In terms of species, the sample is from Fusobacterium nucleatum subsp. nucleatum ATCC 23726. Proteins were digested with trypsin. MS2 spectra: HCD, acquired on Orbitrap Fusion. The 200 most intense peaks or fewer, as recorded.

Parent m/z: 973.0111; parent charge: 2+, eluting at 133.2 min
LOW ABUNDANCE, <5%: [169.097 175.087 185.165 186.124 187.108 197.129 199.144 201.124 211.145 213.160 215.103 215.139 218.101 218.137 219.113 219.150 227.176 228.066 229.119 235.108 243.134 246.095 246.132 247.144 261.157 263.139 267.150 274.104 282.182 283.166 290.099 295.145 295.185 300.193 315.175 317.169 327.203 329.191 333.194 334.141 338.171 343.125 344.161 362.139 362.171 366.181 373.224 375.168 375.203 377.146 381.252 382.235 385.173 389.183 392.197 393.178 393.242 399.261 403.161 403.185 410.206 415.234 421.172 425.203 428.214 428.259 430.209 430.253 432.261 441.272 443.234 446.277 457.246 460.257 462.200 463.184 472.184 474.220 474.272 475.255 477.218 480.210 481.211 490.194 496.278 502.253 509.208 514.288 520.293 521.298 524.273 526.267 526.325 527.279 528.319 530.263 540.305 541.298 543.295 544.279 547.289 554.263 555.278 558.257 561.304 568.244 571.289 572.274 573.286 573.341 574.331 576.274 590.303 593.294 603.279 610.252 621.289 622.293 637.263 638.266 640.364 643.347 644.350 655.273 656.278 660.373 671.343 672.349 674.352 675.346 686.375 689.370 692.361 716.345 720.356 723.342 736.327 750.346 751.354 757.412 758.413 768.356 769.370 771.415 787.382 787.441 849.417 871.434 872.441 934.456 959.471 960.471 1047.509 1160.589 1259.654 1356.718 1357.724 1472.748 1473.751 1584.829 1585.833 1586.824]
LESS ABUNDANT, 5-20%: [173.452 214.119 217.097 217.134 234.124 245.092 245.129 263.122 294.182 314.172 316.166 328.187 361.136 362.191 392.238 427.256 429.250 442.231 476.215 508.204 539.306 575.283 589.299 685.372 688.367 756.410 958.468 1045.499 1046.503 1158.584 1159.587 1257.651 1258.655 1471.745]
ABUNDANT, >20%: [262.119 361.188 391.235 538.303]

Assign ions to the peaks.
y2 294.182, y3 391.235, y4 538.303, y5 685.372, y6 756.410, y7 871.434, y8 958.468, y9 1045.499, y10 1158.584, y11 1257.651, y12 1356.718, y13 1471.745, y14 1584.829, b2 262.119, b3 361.188, b4 474.272, b5 589.299, b6 688.367, b7 787.441, y3-H2O 373.224, y4-H2O 520.293, b2-NH3 245.092, b3-NH3 344.161, b4-NH3 457.246, b5-H2O 571.289, b5-NH3 572.274, b6-NH3 671.343, a2 234.124, a3 333.194, a4 446.277, a5 561.304, a6 660.373, internal VI-CO 185.165, internal NV-CO 186.124, internal DV-CO 187.108, internal VV 199.144, internal LS 201.124, internal VI 213.160, internal NV 214.119, internal DV 215.103, internal FP-CO 217.134, internal AF 219.113, internal ID 229.119, internal FP 245.129, internal FF-CO 267.150, internal SDA 274.104, internal VLS-H2O 282.182, internal SSD 290.099, internal FF 295.145, internal VLS 300.193, internal DVV 314.172, internal NVI 327.203, internal VID 328.187, internal DAF 334.141, internal SSDA 361.136, internal AFF 366.181, internal FFP 392.197, internal VVLS 399.261, internal LSSD 403.185, internal SDAF 421.172, internal VIDV 427.256, internal NVID 442.231, internal DAFF 481.211, internal FP-CO isotope 218.137, b2-NH3 isotope 246.095, internal FP isotope 246.132, b2 isotope 263.122, y2 isotope 295.185, internal DVV isotope 315.175, internal VID isotope 329.191, internal SSDA isotope 362.139, b3 isotope 362.191, y3 isotope 392.238, y3 2nd isotope 393.242, internal VIDV isotope 428.259, internal NVID isotope 443.234, y4-H2O isotope 521.298, y4 isotope 539.306, y4 2nd isotope 540.305, b5 isotope 590.303, y5 isotope 686.375, b6 isotope 689.370, y6 isotope 757.412, y6 2nd isotope 758.413, y7 isotope 872.441, y8 isotope 959.471, y8 2nd isotope 960.471, y9 isotope 1046.503, y9 2nd isotope 1047.509, y10 isotope 1159.587, y10 2nd isotope 1160.589, y11 isotope 1258.655, y11 2nd isotope 1259.654, y12 isotope 1357.724, y13 isotope 1472.748, y13 2nd isotope 1473.751, y14 isotope 1585.833, y14 2nd isotope 1586.824

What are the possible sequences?
1. FNVIDVVLSSDAFFPFK - 0.99